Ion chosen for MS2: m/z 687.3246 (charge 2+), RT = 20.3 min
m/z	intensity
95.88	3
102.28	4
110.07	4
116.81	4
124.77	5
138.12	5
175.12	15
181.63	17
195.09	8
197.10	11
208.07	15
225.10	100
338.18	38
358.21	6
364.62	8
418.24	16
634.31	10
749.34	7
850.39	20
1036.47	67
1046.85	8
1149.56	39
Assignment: SHIWTDTDKDR, 0.99
PTMs: none
Molecular formula: C58H88N18O21
Theoretical neutral mass: 1372.6371 Da
Precursor error: -1.8 ppm
Explained intensity: 80%
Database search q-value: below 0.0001
Observed mass: 1372.635 Da
What each peak is:
175.12 y1
418.24 y3
634.31 y5
749.34 y6
850.39 y7
1036.47 y8
1149.56 y9
225.10 b2
338.18 b3
197.10 a2
110.07 Imm-H

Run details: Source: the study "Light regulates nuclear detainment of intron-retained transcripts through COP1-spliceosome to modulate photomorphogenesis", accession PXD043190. Source species: Arabidopsis thaliana. Recorded for this sample: genotype: DCS1 overexpression (YFP tag); treatment: immunoprecipitation bait DCS1 (YFP tag). Protease used: trypsin. The fragmentation method was HCD, and the measurements were made on Orbitrap Fusion.